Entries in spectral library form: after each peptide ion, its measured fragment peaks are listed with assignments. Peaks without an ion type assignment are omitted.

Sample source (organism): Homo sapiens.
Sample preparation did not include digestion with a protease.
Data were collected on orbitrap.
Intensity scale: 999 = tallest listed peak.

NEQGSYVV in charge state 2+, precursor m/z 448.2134
72.081	999	imm(V)
84.045	53	imm(E-H2O)
87.056	16	a1
101.072	49	imm(Q)
102.056	35	imm(E)
118.087	371	y1
136.076	316	imm(Y)
216.099	19	a2
217.155	35	y2
244.093	48	b2
372.151	41	b3
429.177	28	b4
498.196	47	b5-H2O
499.184	14	b5-NH3
516.203	25	b5
661.263	33	b6-H2O
662.249	27	b6-NH3
679.265	14	b6
Match confidence: secure, 98%

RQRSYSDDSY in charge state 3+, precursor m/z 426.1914
136.076	689	imm(Y)
182.082	348	y1
203.067	17	int. SD
264.654	13	b4²⁺
269.114	28	y2
318.095	10	int. SDD
438.213	11	b7-H2O²⁺
511.273	27	b4-NH3
674.338	29	b5-NH3
691.367	22	b5
760.390	17	b6-H2O
761.369	16	b6-NH3
778.393	38	b6
876.399	41	b7-NH3
893.424	305	b7
1008.451	999	b8
1067.488	111	a9
1077.471	121	b9-H2O
1095.483	181	b9
Match confidence: secure, 99%

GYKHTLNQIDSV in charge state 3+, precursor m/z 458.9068
101.071	154	imm(Q)
110.072	180	imm(H)
118.087	999	y1
136.076	615	imm(Y)
187.109	104	y2-H2O
193.098	362	a2
205.119	471	y2
221.092	57	b2
302.135	50	y3-H2O
356.193	60	int. LNQ
457.239	40	int. TLNQ
468.235	117	b4-H2O
569.282	36	b5-H2O
585.803	38	b10²⁺
587.297	43	b5
682.374	78	b6-H2O
797.403	40	b7-NH3
814.422	58	b7
925.455	287	b8-NH3
942.483	443	b8
1374.698	551	prec
Match confidence: secure, 99%

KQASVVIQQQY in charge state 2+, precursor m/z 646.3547
136.076	555	imm(Y)
182.081	428	y1
242.149	161	int. IQ
257.124	263	int. QQ
257.157	48	b2
292.129	360	y2-H2O
293.112	350	y2-NH3
310.139	99	y2
328.195	59	b3
341.219	52	int. VIQ
357.214	89	int. ASVV
420.185	225	y3-H2O
421.175	99	y3-NH3
496.285	72	b5-H2O
514.298	306	b5
548.248	50	y4-H2O
549.232	63	y4-NH3
585.367	54	a6
595.355	71	b6-H2O
596.340	55	b6-NH3
613.367	999	b6
726.449	763	b7
837.488	71	b8-NH3
854.504	417	b8
982.559	195	b9
Match confidence: secure, 99%

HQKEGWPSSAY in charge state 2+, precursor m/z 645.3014
101.072	23	imm(Q)
110.072	999	imm(H)
131.082	71	int. SA-CO
136.076	330	imm(Y)
157.098	108	int. PS-CO
159.077	152	int. SA
159.092	151	imm(W)
167.082	97	int. PS-H2O
182.082	547	y1
185.093	181	int. PS
249.098	144	b2-NH3
253.118	249	y2
254.115	93	int. PSS-H2O
266.125	347	b2
272.126	111	int. PSS
315.167	30	int. KEG
322.141	23	y3-H2O
340.153	31	y3
343.162	181	int. PSSA
475.730	36	b8²⁺
501.244	58	int. KEGW
505.251	110	b4-H2O
506.233	22	b4-NH3
519.244	37	b9²⁺
524.236	569	y5
545.759	30	b10-H2O²⁺
554.769	25	b10²⁺
580.291	31	b5
738.374	222	a6
748.358	75	b6-H2O
749.347	54	b6-NH3
766.364	709	b6
1024.474	168	y9
Match confidence: secure, 99%

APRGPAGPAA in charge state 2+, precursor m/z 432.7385
127.087	25	int. GP-CO
141.102	39	a2
155.081	40	int. GP
169.097	58	b2
226.119	40	int. GPA
258.145	99	y3
315.165	25	y4
379.209	17	b9-H2O²⁺
479.273	31	b5
522.316	47	a6
536.293	127	int. PRGPAG
550.309	137	b6
579.337	50	a7
607.331	999	b7
676.387	131	a8
696.380	11	y8
704.379	469	b8
747.424	116	a9
775.414	135	b9
Match confidence: secure, 99%